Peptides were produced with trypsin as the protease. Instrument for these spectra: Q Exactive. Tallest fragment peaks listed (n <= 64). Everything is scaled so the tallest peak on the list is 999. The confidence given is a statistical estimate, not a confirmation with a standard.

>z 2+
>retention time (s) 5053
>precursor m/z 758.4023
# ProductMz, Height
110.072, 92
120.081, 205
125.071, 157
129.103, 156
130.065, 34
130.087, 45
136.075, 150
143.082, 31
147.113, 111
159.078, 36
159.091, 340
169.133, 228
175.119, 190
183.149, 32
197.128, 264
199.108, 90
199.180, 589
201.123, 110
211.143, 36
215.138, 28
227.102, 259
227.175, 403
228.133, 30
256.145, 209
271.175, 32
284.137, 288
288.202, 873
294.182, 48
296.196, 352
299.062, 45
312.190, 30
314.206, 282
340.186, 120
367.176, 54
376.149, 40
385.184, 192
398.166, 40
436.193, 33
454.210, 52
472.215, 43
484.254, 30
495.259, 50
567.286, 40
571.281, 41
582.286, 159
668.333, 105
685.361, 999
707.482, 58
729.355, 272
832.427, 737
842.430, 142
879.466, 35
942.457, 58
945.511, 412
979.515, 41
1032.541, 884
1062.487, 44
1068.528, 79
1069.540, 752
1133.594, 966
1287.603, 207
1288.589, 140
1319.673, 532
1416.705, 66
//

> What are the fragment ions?
ion	m/z
immonium F	120.081
immonium W	159.091
a2	169.133
y1	175.119
b2	197.128
internal-SL	201.123
internal-PW-CO	256.145
y2-NH3	271.175
internal-PW	284.137
y2	288.202
internal-PWT-H2O	367.176
internal-PWT	385.184
internal-PNAD	398.166
internal-PWTS	472.215
b4	484.254
b5	571.281
y6-NH3	668.333
y6	685.361
y7	832.427
y8	945.511
y9	1032.541
y10	1133.594
y11	1319.673
y12	1416.705

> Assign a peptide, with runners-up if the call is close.
VPWTSLFPNADLR (high)
Looks chimeric with: LISMPEIFSSNFK (2+), giving y1 147.113, b2 227.175, y2 294.182, b3 314.206, y4 495.259, y5 582.286, y6 729.355, y9 1068.528